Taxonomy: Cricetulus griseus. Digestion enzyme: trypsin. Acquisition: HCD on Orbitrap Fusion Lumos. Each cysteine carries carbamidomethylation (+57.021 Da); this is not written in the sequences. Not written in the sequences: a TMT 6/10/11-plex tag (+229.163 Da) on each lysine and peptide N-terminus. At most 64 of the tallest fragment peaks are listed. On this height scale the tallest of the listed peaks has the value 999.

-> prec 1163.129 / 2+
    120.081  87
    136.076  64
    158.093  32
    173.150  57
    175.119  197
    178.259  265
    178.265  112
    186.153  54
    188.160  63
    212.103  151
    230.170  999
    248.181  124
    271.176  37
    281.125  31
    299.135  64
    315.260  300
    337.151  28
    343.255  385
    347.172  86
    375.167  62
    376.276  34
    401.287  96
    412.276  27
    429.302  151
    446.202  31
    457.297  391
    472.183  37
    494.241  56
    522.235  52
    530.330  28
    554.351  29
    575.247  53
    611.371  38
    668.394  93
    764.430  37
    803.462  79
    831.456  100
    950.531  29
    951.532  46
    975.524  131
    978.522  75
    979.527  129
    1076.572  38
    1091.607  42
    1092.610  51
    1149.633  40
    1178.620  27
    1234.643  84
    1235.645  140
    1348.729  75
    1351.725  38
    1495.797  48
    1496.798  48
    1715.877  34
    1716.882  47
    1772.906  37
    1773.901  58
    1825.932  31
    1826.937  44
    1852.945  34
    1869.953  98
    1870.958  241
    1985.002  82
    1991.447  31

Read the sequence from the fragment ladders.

For precursor m/z 1163.129 and charge 2+: neutral mass 2324.243 Da.

y series, reading in from the C-terminus, initial value water plus a proton (19.018):
y1 175.119: +156.101 = R
y3 401.287: +226.168 = tentatively L/I + L/I
y4 530.330: +129.043 = E
y6 764.430: +234.100 = a mass that would fit A + Y, or F + S, or H + P
y8 975.524: +211.094 = a mass that would fit N + P
y9 1076.572: +101.048 = T
y11 1234.643: +158.071 = a mass that would fit A + S, or G + T
Last y -> MH+ (whole peptide): 1090.61 = a gap, not read here

With a proton (1.007) as the starting point, the b ladder from the N-terminus reads:
b1 343.255: +342.248 = L/I with the terminal +229.16
b2 457.297: +114.042 = N
b3 554.351: +97.054 = P
b4 611.371: +57.020 = G
b5 668.394: +57.023 = G
b6 831.456: +163.062 = Y
b7 978.522: +147.066 = F
b8 1091.607: +113.085 = L/I

Partial sequence: LNPGGYFL[gap 158.071]T[gap 211.094][gap 234.100]E[gap 226.168]R. L is written for L/I.

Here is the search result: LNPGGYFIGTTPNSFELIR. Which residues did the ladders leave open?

Gap 158.071 -> GT (158.069)
Gap 211.094 -> PN (211.096)
Gap 234.100 -> SF (234.100)
Gap 226.168 -> LI (226.168)
Total: 2324.237 Da calculated, 2324.243 Da from the precursor.

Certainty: 0.99
Identified fragments:
ion	m/z
immonium F	120.081
immonium Y	136.076
y1-NH3	158.093
y1	175.119
int(PGG)	212.103
whole tag	230.170
y2-NH3	271.176
int(PNS-H2O)	281.125
int(PNS)	299.135
a1	315.260
b1	343.255
int(PGGY)	375.167
y3	401.287
a2	429.302
int(PNSF)	446.202
b2	457.297
int(PGGYF)	522.235
y4	530.330
b3	554.351
int(PNSFE)	575.247
b4	611.371
b5	668.394
y6	764.430
a6	803.462
b6	831.456
a7	950.531
y8	975.524
b7	978.522
y9	1076.572
b8	1091.607
b8 iso1	1092.610
y11	1234.643